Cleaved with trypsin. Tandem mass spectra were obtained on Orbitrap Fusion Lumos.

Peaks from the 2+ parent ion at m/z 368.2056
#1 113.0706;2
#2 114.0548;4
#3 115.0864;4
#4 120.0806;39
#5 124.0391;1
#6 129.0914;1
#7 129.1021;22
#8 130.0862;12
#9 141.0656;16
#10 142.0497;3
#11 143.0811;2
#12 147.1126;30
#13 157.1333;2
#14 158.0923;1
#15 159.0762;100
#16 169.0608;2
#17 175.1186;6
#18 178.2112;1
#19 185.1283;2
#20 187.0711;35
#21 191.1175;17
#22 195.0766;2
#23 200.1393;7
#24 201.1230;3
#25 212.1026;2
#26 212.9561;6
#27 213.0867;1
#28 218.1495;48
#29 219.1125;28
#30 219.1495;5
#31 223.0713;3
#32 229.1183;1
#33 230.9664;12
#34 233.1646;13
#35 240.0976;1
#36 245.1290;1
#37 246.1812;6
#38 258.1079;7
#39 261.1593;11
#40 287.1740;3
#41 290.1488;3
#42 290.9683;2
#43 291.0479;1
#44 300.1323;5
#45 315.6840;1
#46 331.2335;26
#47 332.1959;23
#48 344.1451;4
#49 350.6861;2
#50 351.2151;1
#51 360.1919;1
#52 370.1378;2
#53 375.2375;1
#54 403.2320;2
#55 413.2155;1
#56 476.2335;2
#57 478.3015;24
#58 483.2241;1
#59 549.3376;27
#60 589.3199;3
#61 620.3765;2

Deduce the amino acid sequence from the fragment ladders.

A neutral mass of 734.397 Da follows from the precursor at m/z 368.2056 with charge 2+.

y series, read from the C-terminus, beginning at water plus a proton (19.018):
y1 147.1126: +128.0948 = K
y2 218.1495: +71.0369 = A
y3 331.2335: +113.0840 = L/I
y4 478.3015: +147.0680 = F
y5 549.3376: +71.0361 = A
y6 620.3765: +71.0389 = A
MH+ - last y ion: 115.03 = D

We read the b series from the N-terminus, starting from a proton (1.007):
b ion 187.0711: +186.0638 = a gap, perhaps W, or A + D, or E + G
b ion 258.1079: +71.0368 = A

We match the spectrum to DAAFLAK, calculated mass 734.396 Da. Note that the steps do not separate L from I.

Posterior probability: 0.99
Fragment annotation: internal AA-28 at 115.09; imm. F at 120.08; y1-18 at 129.10; y1-17 at 130.09; internal AA at 143.08; y1 at 147.11; internal LA-28 at 157.13; a2 at 159.08; b2-18 at 169.06; internal LA at 185.13; b2 at 187.07; internal AF-28 at 191.12; y2-18 at 200.14; y2-17 at 201.12; y2 at 218.15; internal AF at 219.11; internal FL-28 at 233.16; b3-18 at 240.10; b3 at 258.11; internal FL at 261.16; internal AAF at 290.15; y3 at 331.23; internal AFL at 332.20; internal AAFL at 403.23; y4 at 478.30; y5 at 549.34; y6 at 620.38